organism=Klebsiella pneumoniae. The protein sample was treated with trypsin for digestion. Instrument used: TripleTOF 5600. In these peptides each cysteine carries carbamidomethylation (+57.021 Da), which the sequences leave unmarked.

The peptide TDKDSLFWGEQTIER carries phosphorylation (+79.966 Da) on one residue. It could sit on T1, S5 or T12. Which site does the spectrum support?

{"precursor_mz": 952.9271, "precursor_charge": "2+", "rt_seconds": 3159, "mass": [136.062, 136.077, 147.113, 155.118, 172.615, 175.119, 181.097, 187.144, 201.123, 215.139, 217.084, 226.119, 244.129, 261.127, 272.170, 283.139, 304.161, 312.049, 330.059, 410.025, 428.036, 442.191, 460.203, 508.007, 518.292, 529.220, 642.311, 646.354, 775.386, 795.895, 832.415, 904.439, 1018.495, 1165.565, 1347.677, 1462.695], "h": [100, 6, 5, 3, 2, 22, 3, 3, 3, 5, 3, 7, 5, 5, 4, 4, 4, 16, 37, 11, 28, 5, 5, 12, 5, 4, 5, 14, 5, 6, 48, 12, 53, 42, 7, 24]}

There is a fit between b2 at 217.084 and b4 at 460.203 and S5, and none between b2 at 217.084 and b4 at 460.203 and T1. y7 at 832.415, y8 at 1018.495 and y9 at 1165.565: consistent with S5, not with T12. S5 bears the modification, and the peptide is TDKDS(+79.97)LFWGEQTIER.

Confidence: firm, 99%
Fragment ions: 175.119 (y1), 187.144 (TI-CO internal), 215.139 (TI internal), 217.084 (b2), 244.129 (DK internal), 304.161 (y2), 442.191 (b4-H2O), 460.203 (b4), 518.292 (y4), 529.220 (b5-H3PO4), 642.311 (b6-H3PO4), 646.354 (y5), 775.386 (y6), 795.895 (y13-H3PO4++), 832.415 (y7), 1018.495 (y8), 1165.565 (y9), 1347.677 (y11-H3PO4), 1462.695 (y12-H3PO4)